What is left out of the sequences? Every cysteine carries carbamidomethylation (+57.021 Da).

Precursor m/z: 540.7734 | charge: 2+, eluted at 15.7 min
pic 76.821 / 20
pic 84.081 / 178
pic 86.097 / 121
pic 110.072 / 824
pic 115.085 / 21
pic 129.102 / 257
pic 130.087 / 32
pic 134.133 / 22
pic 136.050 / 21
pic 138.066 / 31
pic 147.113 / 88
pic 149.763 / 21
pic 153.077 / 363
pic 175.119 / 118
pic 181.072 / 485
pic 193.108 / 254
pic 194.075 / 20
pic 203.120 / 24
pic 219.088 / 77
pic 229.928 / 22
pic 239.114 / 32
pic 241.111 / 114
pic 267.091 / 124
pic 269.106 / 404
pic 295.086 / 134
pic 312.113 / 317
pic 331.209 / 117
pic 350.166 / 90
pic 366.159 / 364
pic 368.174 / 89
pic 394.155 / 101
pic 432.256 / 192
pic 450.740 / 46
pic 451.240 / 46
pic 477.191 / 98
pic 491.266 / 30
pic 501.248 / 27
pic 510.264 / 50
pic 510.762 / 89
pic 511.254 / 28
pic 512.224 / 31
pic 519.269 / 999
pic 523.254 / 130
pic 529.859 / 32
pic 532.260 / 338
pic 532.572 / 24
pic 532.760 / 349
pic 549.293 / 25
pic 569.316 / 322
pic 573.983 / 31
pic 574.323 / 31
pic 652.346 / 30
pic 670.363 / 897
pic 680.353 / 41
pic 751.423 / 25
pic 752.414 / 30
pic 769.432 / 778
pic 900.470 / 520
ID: (+43.01)-HMVTHTGVR
How sure: 0.99
Formula: C44H73N17O13S
Precursor error: +2.6 ppm
Matched intensity: 57%
Bonds covered: 7 of 8
Neutral mass: 1079.532 Da
Order not shown by the fragments: G7-V8
Peak annotations:
| m/z | ion |
|---|---|
| 670.36 | y6 |
| 110.07 | Imm-H |
| 769.43 | y7 |
| 900.47 | y8 |
| 181.07 | b1 |
| 153.08 | a1 |
| 532.76 | p-NH3^2 13C |
| 532.26 | p-NH3^2 |
| 569.32 | y5 |
| 312.11 | b2 |
| 432.26 | y4 |
| 175.12 | y1 |
| 331.21 | y3 |
| 451.24 | y8^2 13C |
| 450.74 | y8^2 |
| 239.11 | int. TH |
| 512.22 | b4 |
| 751.42 | y7-H2O |

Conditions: The sample under study is from Homo sapiens. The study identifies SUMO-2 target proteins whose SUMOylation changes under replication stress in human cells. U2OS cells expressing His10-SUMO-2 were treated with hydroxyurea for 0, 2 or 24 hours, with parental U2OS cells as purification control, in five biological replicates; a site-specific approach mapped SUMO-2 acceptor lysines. The sample: strain: U2OS; treatment: hydroxyurea; time: 24 h; extract: His10-SUMO-2 conjugate purification (denaturing). The proteins underwent trypsin digestion. For these spectra the fragmentation method was HCD.